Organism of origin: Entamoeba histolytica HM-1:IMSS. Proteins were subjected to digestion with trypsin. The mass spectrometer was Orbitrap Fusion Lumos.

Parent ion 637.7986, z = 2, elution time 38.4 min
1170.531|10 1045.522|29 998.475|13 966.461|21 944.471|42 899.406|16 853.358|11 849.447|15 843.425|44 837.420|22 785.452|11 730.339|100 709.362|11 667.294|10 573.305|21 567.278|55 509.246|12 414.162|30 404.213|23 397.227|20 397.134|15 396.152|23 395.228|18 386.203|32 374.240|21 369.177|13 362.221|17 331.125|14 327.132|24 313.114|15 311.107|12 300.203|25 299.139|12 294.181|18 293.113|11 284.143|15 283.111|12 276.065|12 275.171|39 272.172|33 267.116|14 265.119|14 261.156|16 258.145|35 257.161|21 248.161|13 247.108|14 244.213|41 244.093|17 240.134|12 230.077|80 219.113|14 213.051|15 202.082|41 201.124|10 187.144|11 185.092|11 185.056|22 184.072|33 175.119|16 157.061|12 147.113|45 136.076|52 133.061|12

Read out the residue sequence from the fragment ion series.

The precursor appears at m/z 637.7986 with charge 2+; its neutral mass is 1273.583 Da.

y ladder, starting at 19.018 for water plus a proton, read from the C-terminus:
y1 147.113: +128.095 = K
y2 275.171: +128.058 = Q
y3 404.213: +129.042 = E
y4 567.278: +163.065 = Y
y5 730.339: +163.061 = Y
y6 843.425: +113.086 = L/I
y7 944.471: +101.046 = T
y8 1045.522: +101.051 = T
MH+ minus the last y ion: 229.07 = possibly D + N

The b series goes from the N-terminus, and its starting value is a proton (1.007):
b2 230.077: +229.070 = possibly D + N
b3 331.125: +101.048 = T

Sequence with mass gaps: [229.070]TTLYYEQK. L = Leu or Ile.

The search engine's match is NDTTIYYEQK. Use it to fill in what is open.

- ND: calculated 229.070, observed 229.070
Its calculated mass is 1273.583 Da, and the precursor gives 1273.583.

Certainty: 99%
Peak annotations:
ion	m/z
imm(Y)	136.076
y1	147.113
a2	202.082
b2-17	213.051
b2	230.077
y2-18	257.161
y2-17	258.145
int. YE-28	265.119
y2	275.171
int. YE	293.113
int. YY-28	299.139
b3-18	313.114
int. YY	327.132
b3	331.125
y3-18	386.203
y3	404.213
b4-18	414.162
y4	567.278
y5	730.339
y6	843.425
y7	944.471
y8	1045.522
Likely co-fragmented peptide: M(ox)YEQSLYGNR, charge 2, m/z 638.78; its peaks: y1 175.119, b2 311.107, y4 509.246, y6 709.362, y7 837.420, y8 966.461